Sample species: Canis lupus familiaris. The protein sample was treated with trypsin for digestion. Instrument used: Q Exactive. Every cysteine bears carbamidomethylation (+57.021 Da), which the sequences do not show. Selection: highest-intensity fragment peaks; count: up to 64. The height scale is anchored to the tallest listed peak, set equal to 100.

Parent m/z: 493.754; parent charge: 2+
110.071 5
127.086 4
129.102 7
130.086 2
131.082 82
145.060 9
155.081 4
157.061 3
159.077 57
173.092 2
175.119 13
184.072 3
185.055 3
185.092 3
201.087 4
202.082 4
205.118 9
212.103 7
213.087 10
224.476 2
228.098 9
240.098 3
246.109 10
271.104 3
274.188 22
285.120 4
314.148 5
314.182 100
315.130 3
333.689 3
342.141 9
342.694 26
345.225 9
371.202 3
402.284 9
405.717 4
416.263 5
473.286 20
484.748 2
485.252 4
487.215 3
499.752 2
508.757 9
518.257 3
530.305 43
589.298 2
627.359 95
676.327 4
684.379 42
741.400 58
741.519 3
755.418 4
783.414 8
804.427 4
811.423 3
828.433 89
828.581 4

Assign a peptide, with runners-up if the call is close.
{"SASGGPGGAGIR": "firm"}

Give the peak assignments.
y7^2+ at 314.18, y7 at 627.36, y10 at 828.43, a2 at 131.08, y9 at 741.40, b2 at 159.08, y6 at 530.31, y8 at 684.38, y8^2+ at 342.69, y5 at 473.29, y1 at 175.12, b3 at 246.11, y3 at 345.23, b5-H2O at 342.14, b3-H2O at 228.10, int SG at 145.06, int GGP at 212.10, y4 at 416.26, int GP-CO at 127.09, int GP at 155.08, y10-H2O^2+ at 405.72, b4-H2O at 285.12, int SGG at 202.08, y9^2+ at 371.20, int SGG-H2O at 184.07, prec-H2O^2+ at 484.75

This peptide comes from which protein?
Keratin, type II cytoskeletal 7 (KRT86, A0A8I3PV96), residues 53 to 64.

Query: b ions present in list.
b2 and b3.

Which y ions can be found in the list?
y1, y3, y4, y5, y6, y7, y8, y9 and y10.